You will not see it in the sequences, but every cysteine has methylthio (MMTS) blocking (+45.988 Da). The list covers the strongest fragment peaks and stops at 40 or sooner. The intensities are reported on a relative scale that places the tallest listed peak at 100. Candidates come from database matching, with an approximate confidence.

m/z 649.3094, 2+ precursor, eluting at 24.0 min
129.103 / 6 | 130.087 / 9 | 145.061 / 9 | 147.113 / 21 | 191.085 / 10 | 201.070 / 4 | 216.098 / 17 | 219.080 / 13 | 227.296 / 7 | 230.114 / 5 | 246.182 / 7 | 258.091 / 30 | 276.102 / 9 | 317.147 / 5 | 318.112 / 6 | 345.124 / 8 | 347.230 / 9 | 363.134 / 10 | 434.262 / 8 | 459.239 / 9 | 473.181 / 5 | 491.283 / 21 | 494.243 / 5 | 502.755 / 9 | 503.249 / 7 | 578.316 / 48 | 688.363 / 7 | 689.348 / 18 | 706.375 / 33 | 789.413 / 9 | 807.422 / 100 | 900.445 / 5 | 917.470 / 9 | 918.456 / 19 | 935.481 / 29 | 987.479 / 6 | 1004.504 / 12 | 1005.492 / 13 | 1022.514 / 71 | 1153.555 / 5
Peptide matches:
* GSMSQTQSGSTVK (99%)
Modified residues: none | Chemical formula: C50H88N16O22S | Monoisotopic mass: 1296.5980 Da | Explained intensity: 96% | Protein: Protease 1 (P15636) | Protein's organism: Achromobacter lyticus | Precursor neutral mass: 1296.604 Da
Assigned peaks:
129.103: y1-H2O
130.087: y1-NH3
145.061: b2
147.113: y1
191.085: int SM-CO
201.070: int SM-H2O
216.098: int SQ
219.080: int SM
230.114: int QT
246.182: y2
258.091: b3-H2O
276.102: b3
317.147: int SQT
345.124: b4-H2O
347.230: y3
363.134: b4
434.262: y4
459.239: y9-H2O++
473.181: b5-H2O
491.283: y5
502.755: y10-H2O++
503.249: y10-NH3++
578.316: y6
688.363: y7-H2O
689.348: y7-NH3
706.375: y7
789.413: y8-H2O
807.422: y8
917.470: y9-H2O
918.456: y9-NH3
935.481: y9
1004.504: y10-H2O
1005.492: y10-NH3
1022.514: y10
1153.555: y11

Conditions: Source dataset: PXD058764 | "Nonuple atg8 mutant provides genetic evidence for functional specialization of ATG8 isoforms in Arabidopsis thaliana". The material is from Arabidopsis thaliana. The study tests whether the nine ATG8 isoforms of Arabidopsis thaliana have specialised functions, using a nonuple atg8 mutant complemented with single isoforms. Proximity labelling proteomics (TurboID fused to ATG8A or ATG8H, with TurboID alone as control) in seedlings under nitrogen starvation or control medium identifies isoform-specific interactors. Conditions of this sample: strain: Col-0; material: seedlings, 7-day-old; extract: streptavidin pull-down of biotinylated proteins, on-bead trypsin digest. enzyme=trypsin. MS2 spectra: HCD, acquired on Orbitrap Exploris 480.